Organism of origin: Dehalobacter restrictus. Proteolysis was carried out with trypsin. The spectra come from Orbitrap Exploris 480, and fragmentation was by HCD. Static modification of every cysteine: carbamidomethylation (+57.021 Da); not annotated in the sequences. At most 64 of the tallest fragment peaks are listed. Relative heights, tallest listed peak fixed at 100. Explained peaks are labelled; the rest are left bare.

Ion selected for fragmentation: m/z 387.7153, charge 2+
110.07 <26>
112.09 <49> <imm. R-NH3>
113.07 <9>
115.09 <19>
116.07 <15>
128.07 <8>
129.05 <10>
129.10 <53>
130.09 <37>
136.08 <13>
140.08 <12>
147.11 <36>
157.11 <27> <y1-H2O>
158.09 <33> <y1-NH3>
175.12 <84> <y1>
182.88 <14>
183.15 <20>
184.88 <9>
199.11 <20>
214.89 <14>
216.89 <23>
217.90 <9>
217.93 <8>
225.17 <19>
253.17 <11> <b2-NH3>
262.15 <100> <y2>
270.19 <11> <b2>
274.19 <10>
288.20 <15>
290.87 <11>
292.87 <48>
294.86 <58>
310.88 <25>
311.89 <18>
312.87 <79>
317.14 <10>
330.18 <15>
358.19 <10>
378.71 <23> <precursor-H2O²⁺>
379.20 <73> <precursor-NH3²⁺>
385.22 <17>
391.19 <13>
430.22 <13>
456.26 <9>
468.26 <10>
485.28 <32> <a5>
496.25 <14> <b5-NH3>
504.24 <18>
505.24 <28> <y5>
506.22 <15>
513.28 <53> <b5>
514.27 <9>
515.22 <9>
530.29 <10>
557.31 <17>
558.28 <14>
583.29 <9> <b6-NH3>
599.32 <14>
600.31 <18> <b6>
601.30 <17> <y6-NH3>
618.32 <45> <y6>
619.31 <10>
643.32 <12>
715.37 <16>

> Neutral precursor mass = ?
The value is 773.416 Da, the product of (m/z − 1.00728) and 2.

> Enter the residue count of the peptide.
Residue count: 7.

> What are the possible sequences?
RLAGDSR
Confidence: 0.90